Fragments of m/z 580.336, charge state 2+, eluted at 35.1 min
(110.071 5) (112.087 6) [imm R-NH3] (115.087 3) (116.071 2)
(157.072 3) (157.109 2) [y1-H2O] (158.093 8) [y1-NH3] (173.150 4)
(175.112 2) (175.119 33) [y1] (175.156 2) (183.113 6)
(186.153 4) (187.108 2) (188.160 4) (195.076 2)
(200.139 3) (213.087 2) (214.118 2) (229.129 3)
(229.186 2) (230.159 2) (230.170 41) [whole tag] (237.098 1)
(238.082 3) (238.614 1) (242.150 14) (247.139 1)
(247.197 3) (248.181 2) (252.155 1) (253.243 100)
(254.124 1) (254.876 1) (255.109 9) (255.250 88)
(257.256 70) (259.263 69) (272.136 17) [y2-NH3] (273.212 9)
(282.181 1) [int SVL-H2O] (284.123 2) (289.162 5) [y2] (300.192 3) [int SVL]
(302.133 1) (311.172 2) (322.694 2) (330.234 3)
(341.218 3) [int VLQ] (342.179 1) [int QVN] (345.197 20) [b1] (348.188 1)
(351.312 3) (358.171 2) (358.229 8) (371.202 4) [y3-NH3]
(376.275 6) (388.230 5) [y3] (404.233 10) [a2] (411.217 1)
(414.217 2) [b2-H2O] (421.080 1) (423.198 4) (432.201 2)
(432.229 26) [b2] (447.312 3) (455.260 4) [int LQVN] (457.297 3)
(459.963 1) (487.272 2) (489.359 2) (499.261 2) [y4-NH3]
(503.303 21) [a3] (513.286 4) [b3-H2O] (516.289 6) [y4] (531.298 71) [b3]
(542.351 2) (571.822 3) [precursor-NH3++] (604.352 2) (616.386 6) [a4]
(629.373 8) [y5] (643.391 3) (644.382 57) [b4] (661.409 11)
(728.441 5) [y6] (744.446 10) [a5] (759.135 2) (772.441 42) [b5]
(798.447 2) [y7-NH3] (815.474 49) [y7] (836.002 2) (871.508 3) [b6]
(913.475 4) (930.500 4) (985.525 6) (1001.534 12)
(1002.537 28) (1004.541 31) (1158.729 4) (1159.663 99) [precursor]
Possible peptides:
1) (+229.16)-DSVLQVNR (0.99)
Mods: a TMT 6/10/11-plex tag on the N-terminus
Elemental formula: C46[13C]4H87N14[15N]O16
Matched intensity: 50%
Cleavages seen: 7 of 7
Source protein: Phytocyanin domain-containing protein (KIW84_051134, A0A9D4WNC8)
Protein positions: 70-77
Protein's organism: Pisum sativum

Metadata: The sample was obtained from Lathyrus oleraceus subsp. oleraceus. Experimental condition: material: seed protein isolate. Enzyme: trypsin. Run on Q Exactive.